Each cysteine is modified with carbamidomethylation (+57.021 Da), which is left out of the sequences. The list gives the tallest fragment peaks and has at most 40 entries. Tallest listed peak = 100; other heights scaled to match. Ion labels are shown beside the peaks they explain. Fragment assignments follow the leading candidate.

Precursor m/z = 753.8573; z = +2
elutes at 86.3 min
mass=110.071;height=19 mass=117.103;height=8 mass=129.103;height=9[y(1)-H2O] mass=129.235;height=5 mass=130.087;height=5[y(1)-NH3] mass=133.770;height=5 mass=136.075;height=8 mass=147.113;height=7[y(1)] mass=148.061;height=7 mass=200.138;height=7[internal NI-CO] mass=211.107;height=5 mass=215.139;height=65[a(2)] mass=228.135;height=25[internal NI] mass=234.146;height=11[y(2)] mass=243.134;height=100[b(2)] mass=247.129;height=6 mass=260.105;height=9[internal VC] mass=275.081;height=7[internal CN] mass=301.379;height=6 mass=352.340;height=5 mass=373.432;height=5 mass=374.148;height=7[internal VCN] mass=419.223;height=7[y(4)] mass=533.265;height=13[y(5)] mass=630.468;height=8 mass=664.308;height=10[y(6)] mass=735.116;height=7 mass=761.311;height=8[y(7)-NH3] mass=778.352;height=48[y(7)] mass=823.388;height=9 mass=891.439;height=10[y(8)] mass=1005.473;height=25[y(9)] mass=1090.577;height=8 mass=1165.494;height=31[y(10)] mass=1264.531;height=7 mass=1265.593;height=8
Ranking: {"LEVCNINMNNASK": "99%"}
Modifications: only the fixed ones; Chemical formula: C60H103N19O22S2; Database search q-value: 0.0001; Observed mass: 1505.700 Da

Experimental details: Sample details: organism: Helicobacter pylori. The digest was prepared with trypsin.